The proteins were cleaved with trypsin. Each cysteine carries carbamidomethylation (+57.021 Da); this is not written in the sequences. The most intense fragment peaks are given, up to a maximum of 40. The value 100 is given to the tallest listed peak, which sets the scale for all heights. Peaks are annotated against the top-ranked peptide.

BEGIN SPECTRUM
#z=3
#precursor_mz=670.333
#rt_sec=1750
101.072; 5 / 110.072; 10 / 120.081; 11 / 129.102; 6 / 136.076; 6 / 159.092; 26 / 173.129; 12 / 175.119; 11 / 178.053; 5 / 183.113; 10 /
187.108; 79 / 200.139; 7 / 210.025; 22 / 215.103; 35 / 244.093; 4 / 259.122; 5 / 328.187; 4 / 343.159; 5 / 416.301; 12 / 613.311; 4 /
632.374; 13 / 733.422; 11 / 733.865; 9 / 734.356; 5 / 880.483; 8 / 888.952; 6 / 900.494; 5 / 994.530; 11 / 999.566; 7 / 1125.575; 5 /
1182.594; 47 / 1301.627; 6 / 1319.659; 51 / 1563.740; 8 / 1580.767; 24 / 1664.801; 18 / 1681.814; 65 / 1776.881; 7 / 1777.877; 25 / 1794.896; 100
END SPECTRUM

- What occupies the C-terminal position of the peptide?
  Arginine (R)

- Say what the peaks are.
  175.119 y1+ +R
416.301 y3+ +KL
632.374 y5+ +TD
733.422 y6+ +T
880.483 y7+ +F
994.530 y8+ +N
1125.575 y9+ +M
1182.594 y10+ +G
1319.659 y11+ +H
733.865 y12++ +F
1580.767 y13+ +N
1681.814 y14+ +T
1794.896 y15+ +L
215.103 b2+ +DV
328.187 b3+ +L
200.139 y3-NH3++
1563.740 y13-NH3+
1664.801 y14-NH3+
1776.881 y15-H2O+
1777.877 y15-NH3+
888.952 y15-H2O++
187.108 a2+
110.072 imm(H)
120.081 imm(F)

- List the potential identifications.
  DVLTNFHGMNFTTDKLR
Match probability: 0.99

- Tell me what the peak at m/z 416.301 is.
  Peak m/z 416.301 -> y3+: the last 3 residues (KLR), charge 1+.

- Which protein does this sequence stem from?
  Small ribosomal subunit protein eS1 (ACA1_220040, L8GQT3), residues 96 to 112.

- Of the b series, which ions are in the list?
  b2 and b3.

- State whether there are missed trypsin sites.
  Count: 1. Location: after K15.